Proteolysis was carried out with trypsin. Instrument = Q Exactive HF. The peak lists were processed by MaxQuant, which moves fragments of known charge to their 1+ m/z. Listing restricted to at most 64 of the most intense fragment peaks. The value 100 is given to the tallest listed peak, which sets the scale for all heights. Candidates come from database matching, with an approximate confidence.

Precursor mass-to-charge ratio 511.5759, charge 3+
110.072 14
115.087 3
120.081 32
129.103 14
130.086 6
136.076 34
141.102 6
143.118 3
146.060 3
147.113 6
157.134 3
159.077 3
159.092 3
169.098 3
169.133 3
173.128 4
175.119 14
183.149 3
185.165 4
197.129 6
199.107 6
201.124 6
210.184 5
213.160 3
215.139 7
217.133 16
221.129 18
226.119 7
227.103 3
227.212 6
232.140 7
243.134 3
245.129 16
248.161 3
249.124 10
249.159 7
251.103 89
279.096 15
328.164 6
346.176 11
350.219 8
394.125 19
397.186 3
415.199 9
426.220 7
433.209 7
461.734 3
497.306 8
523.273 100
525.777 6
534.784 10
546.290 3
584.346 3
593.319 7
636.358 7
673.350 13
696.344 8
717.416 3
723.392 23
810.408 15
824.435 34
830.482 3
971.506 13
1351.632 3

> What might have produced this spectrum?
#1 DYDAPFTSIPGHGR | 99%

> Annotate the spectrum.
y5 at 523.273 | a2 at 251.103 | imm. Y at 136.076 | y8 at 824.435 | imm. F at 120.081 | y7 at 723.392 | b3 at 394.125 | int. FT-CO at 221.129 | int. PF-CO at 217.133 | int. PF at 245.129 | b2 at 279.096 | y1 at 175.119 | imm. H at 110.072 | y9 at 971.506 | int. PFT at 346.176 | y10^2+ at 534.784 | int. FT at 249.124 | y4 at 426.220 | y2 at 232.140 | y6 at 636.358 | int. PFTS at 433.209 | y10-H2O^2+ at 525.777 | int. SI at 201.124 | int. PFT-H2O at 328.164 | int. AP-CO at 141.102 | int. SI-CO at 173.128 | int. AP at 169.098 | int. PFTSI at 546.290

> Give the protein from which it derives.
Uncharacterized protein (SMACR_03939, A0A8S9A350), residues 135 to 148.

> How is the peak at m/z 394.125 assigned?
The signal at m/z 394.125 corresponds to b3, namely the first 3 residues (DYD), charge 1+.

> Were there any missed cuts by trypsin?
None present.